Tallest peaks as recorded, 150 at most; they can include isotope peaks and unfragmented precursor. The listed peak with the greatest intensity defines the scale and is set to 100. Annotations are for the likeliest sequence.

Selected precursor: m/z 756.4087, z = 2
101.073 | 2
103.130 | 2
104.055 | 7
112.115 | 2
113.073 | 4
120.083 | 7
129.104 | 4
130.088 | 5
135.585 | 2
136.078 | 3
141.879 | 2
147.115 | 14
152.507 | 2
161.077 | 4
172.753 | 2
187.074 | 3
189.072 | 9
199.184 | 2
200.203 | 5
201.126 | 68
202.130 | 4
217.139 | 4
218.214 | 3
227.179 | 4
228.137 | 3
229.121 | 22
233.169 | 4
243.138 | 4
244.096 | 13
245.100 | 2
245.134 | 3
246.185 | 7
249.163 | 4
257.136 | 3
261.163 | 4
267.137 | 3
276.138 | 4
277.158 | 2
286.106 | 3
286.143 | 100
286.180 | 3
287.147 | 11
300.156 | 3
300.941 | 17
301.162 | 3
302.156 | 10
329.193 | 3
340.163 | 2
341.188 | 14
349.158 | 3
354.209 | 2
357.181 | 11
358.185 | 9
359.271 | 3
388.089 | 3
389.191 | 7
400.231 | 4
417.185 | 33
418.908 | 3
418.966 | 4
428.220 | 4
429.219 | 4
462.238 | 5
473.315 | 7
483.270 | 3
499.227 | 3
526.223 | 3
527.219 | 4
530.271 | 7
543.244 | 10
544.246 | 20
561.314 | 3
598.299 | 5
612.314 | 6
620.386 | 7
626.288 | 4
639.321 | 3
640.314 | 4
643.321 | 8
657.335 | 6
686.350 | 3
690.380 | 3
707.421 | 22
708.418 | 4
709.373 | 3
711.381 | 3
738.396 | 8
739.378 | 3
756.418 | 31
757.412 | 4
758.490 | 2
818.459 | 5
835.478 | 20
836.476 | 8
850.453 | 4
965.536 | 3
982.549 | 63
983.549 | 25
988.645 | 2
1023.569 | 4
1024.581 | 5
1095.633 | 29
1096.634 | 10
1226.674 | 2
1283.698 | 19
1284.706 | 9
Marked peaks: 286.143: b(3); 201.126: a(2); 982.549: y(8); 417.185: b(4); 1095.633: y(9); 983.549: y(8) iso1; 229.121: b(2); 707.421: y(6); 835.478: y(7); 1283.698: y(11); 147.115: y(1); 287.147: b(3) iso1; 1096.634: y(9) iso1; 302.156: IGM internal; 1284.706: y(11) iso1; 189.072: GM internal; 836.476: y(7) iso1; 530.271: b(5); 389.191: a(4); 620.386: y(5); 120.083: imm. F; 246.185: y(2); 104.055: imm. M; 473.315: y(4); 818.459: y(7)-NH3; 130.088: y(1)-NH3; 462.238: SFNL internal; 276.138: FQ internal; 708.418: y(6) iso1; 217.139: MI-CO internal; 129.104: y(1)-H2O; 161.077: GM-CO internal; 202.130: a(2) iso1; 261.163: IF internal; 233.169: IF-CO internal; 359.271: y(3); 483.270: y(8)-NH3²⁺; 228.137: NL internal; 245.134: MI internal; 349.158: SFN internal; 1226.674: y(10); 354.209: y(6)²⁺; 101.073: imm. Q
Proposed sequence: DIGMIFQSFNLVK
Confidence: very high
Competing matches: none found
Formula: C70H110N16O19S
Error: +11.5 ppm
Matched intensity: 65%
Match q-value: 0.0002
Source protein: Phosphonate ABC transporter ATP-binding protein (phnC, A0AAW9JV11)
Taxon: Carnobacterium maltaromaticum
Precursor neutral mass: 1510.803 Da
Residues whose order the peaks leave open: D1-I2

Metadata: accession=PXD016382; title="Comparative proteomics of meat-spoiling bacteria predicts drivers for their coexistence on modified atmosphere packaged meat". Recorded for this sample: material: bacterial cells; medium: meat simulation medium; time: exponential growth phase. Protein cleavage by trypsin. Data were collected with HCD fragmentation on Q Exactive HF-X.